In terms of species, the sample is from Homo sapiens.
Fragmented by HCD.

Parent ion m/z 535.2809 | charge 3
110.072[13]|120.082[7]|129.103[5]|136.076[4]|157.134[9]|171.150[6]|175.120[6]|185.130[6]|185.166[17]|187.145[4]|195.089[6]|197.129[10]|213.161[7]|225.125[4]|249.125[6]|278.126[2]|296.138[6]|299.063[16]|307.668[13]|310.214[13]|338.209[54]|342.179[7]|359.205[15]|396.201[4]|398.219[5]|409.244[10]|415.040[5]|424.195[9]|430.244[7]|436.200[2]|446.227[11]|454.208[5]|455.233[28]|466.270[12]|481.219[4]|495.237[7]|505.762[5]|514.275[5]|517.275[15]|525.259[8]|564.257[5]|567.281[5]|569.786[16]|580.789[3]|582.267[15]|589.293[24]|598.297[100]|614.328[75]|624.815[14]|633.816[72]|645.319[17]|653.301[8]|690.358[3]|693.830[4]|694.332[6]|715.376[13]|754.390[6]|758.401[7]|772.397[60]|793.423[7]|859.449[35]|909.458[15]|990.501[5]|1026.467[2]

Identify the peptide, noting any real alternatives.
#1 (pyro)-QLLAGAGTHGTPSAPSR: 0.99

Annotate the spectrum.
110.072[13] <H immonium>|120.082[7] <?>|129.103[5] <?>|136.076[4] <?>|157.134[9] <LA-28 internal>|171.150[6] <?>|175.120[6] <y_1>|185.130[6] <LA internal>|185.166[17] <?>|187.145[4] <?>|195.089[6] <HG internal>|197.129[10] <a_2>|213.161[7] <?>|225.125[4] <b_2>|249.125[6] <?>|278.126[2] <GTH-18 internal>|296.138[6] <GTH internal>|299.063[16] <?>|307.668[13] <y_6(2+)>|310.214[13] <a_3>|338.209[54] <b_3>|342.179[7] <y_3-17>|359.205[15] <y_3>|396.201[4] <?>|398.219[5] <?>|409.244[10] <b_4>|415.040[5] <?>|424.195[9] <?>|430.244[7] <y_4>|436.200[2] <?>|446.227[11] <y_9-18(2+)>|454.208[5] <?>|455.233[28] <y_9(2+)>|466.270[12] <b_5>|481.219[4] <?>|495.237[7] <?>|505.762[5] <y_10(2+)>|514.275[5] <?>|517.275[15] <y_5>|525.259[8] <y_11-18(2+)>|564.257[5] <?>|567.281[5] <?>|569.786[16] <y_12(2+)>|580.789[3] <?>|582.267[15] <?>|589.293[24] <y_13-18(2+)>|598.297[100] <y_13(2+)>|614.328[75] <y_6>|624.815[14] <y_14-18(2+)>|633.816[72] <y_14(2+)>|645.319[17] <?>|653.301[8] <?>|690.358[3] <y_15(2+)>|693.830[4] <?>|694.332[6] <?>|715.376[13] <y_7>|754.390[6] <y_8-18>|758.401[7] <?>|772.397[60] <y_8>|793.423[7] <?>|859.449[35] <?>|909.458[15] <y_9>|990.501[5] <b_11>|1026.467[2] <?>